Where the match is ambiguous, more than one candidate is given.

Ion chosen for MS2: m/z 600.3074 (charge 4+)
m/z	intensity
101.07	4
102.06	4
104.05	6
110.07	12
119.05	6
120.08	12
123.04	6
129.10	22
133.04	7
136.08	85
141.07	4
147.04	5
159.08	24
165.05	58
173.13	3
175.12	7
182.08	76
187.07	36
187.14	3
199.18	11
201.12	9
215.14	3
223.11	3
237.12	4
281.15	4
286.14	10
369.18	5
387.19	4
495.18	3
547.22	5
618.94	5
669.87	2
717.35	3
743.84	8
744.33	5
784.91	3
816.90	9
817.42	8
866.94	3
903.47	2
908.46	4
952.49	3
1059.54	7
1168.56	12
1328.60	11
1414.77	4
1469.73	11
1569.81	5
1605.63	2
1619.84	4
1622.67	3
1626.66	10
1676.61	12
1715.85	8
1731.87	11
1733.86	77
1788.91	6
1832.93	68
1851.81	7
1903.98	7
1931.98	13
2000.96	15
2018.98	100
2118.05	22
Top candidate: DAVTYTEHAKRKTVTAMDVVY, 90%
PTMs: none
Precursor mass error: +0.3 ppm
Explained intensity: 48%
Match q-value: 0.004
Observed mass: 2397.200 Da
Order not fixed by the main ion series: D1-A2, Y5-M17
Peak identities: 182.08 [y1], 281.15 [y2], 187.07 [b2], 286.14 [b3], 387.19 [b4], 1903.98 [b17], 952.49 [b17(2+)], 2018.98 [b18], 2118.05 [b19], 1059.54 [b19(2+)], 369.18 [b4-18], 2000.96 [b18-18], 159.08 [a2], 173.13 [int VT-28], 201.12 [int VT], 102.06 [imm E], 104.05 [imm M], 110.07 [imm H], 136.08 [imm Y]

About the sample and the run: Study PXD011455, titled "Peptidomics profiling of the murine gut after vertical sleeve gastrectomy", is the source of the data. Sample organism: Mus musculus. The study asks whether raised plasma GLP-1 and PYY after bariatric surgery come from changes in gut hormone production. Peptides were profiled in stomach, intestinal regions and pancreas of mice after vertical sleeve gastrectomy or sham surgery. The sample: extract: 80% acetonitrile supernatant, HLB solid phase extraction, reduced and alkylated peptides. The peptides were measured without protease digestion. The spectra were recorded on Q Exactive.